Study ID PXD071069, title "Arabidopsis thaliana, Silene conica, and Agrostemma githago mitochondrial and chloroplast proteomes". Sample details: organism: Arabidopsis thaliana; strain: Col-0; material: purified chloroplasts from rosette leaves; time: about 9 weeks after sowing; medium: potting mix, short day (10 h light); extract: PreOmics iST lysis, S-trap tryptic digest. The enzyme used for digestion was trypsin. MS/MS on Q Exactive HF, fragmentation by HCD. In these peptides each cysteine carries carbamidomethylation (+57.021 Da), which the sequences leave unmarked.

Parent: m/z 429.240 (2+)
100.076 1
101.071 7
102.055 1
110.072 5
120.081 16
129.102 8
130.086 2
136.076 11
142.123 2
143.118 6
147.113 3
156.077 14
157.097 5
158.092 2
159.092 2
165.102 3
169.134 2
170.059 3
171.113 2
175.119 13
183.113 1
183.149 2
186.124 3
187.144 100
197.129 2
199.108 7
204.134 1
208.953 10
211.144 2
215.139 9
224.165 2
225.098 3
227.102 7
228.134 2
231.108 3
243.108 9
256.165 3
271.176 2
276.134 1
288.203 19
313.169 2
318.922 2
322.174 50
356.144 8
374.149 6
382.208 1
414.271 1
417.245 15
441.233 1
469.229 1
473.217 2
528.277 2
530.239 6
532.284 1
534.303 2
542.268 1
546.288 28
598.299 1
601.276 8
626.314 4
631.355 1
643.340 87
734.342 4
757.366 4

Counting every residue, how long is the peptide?
Its length is 7 residues.

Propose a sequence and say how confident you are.
TLPEEIR
Conf.: 98%

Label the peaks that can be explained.
- 102.06: immonium E
- 158.09: y1-NH3
- 175.12: y1
- 183.15: LP-CO internal
- 187.14: a2
- 197.13: b2-H2O
- 199.11: PE-CO internal
- 211.14: LP internal
- 215.14: b2
- 227.10: PE internal
- 271.18: y2-NH3
- 288.20: y2
- 313.17: y5-H2O++
- 322.17: y5++
- 356.14: PEE internal
- 417.25: y3
- 441.23: b4
- 469.23: LPEE internal
- 528.28: y4-H2O
- 546.29: y4
- 626.31: y5-NH3
- 643.34: y5